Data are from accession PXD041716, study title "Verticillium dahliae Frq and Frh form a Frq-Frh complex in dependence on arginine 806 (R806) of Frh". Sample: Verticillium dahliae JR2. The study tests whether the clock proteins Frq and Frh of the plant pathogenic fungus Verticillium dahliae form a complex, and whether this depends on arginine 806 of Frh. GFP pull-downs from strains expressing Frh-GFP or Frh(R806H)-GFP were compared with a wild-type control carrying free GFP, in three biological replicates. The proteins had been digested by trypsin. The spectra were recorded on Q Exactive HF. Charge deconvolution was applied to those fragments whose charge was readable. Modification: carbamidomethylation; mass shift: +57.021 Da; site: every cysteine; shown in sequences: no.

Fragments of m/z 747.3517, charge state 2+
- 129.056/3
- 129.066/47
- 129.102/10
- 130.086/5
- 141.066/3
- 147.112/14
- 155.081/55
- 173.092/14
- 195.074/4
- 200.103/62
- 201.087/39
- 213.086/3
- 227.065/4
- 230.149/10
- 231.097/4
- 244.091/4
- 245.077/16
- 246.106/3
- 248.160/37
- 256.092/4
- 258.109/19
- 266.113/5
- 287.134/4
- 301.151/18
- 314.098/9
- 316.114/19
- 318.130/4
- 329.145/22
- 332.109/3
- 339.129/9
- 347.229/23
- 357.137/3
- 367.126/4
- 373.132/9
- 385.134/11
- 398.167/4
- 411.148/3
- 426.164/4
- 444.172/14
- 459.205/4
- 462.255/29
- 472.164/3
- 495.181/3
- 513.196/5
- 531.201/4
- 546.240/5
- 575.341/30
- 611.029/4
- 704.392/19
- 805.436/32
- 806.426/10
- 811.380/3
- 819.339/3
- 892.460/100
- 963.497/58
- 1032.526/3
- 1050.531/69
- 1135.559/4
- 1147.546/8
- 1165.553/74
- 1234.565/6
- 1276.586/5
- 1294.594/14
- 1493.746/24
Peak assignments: {"147.11": "y1", "248.16": "y2", "347.23": "y3", "462.26": "y4", "575.34": "y5", "805.44": "y7", "892.46": "y8", "963.50": "y9", "1050.53": "y10", "1165.55": "y11", "1294.59": "y12", "129.07": "b2", "200.10": "b3", "329.15": "b4", "444.17": "b5", "531.20": "b6", "129.10": "y1-H2O", "130.09": "y1-NH3", "230.15": "y2-H2O", "1032.53": "y10-H2O", "1147.55": "y11-H2O", "1276.59": "y12-H2O", "426.16": "b5-H2O", "513.20": "b6-H2O", "301.15": "a4", "173.09": "internal AE-CO", "201.09": "internal AE", "213.09": "internal TE-H2O", "227.07": "internal ED-H2O", "231.10": "internal TE", "245.08": "internal ED", "246.11": "internal SAS", "258.11": "internal GAE", "314.10": "internal EDS-H2O", "316.11": "internal AED", "318.13": "internal STE", "332.11": "internal EDS", "373.13": "internal GAED", "459.21": "internal TELD"}
Matches:
  AGAEDSASTELDVTK (confident, 99%)
Calculated monoisotopic mass: 1492.6893 Da | Bond coverage: 12 of 14 | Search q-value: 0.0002 | From protein: Large ribosomal subunit protein uL3 (BJF96_g443, A0A2J8CI74) | Location: 289-303 | Taxon: Verticillium dahliae | Measured neutral mass: 1492.689 Da